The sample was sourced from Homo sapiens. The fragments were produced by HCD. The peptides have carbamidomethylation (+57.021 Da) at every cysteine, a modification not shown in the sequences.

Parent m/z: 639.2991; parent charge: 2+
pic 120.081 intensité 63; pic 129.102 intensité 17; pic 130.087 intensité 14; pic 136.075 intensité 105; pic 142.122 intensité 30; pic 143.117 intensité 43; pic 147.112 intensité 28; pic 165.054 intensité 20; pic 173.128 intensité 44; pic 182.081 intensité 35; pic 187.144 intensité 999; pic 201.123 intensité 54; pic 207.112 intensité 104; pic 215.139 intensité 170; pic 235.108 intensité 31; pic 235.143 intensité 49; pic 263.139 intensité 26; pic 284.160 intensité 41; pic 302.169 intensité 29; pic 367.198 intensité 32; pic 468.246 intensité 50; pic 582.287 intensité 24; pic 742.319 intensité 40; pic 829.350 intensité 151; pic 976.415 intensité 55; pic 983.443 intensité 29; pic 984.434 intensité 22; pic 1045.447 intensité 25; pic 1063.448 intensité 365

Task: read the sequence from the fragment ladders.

For the precursor at m/z 639.2991 in charge state 2+, the neutral mass is 1276.584 Da.

y series, C-terminal residue first, counted from water plus a proton (19.018):
y1 147.112: +128.094 = K
y3 367.198: +220.086 = a gap that fits G + Y (order open)
y4 468.246: +101.048 = T
y5 582.287: +114.041 = N
y6 742.319: +160.032 = C(+57.02)
y7 829.350: +87.031 = S
y8 976.415: +147.065 = F
y9 1063.448: +87.033 = S
Subtracting the last y ion from MH+: 214.14 = a gap that fits L/I + T (order open)

We read the b series from the N-terminus, starting from a proton (1.007):
b2 215.139: +214.132 = a gap that fits L/I + T (order open)
b3 302.169: +87.030 = S

From these steps alone: [214.132]SFSCNT[220.086]K.

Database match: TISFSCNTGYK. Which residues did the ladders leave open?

TI weighs 214.132, for the gap of 214.132.
GY weighs 220.085, for the gap of 220.086.
Whole peptide: calculated 1276.576 Da, measured 1276.584.

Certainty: very likely
Fragment assignments: y1 147.112, y3 367.198, y4 468.246, y5 582.287, y6 742.319, y7 829.350, y8 976.415, y9 1063.448, b2 215.139, b3 302.169, y1-H2O 129.102, y1-NH3 130.087, y9-H2O 1045.447, b3-H2O 284.160, a2 187.144, int IS-CO 173.128, int IS 201.123, int SF-CO 207.112, int SF 235.108, Imm-F 120.081, Imm-Y 136.075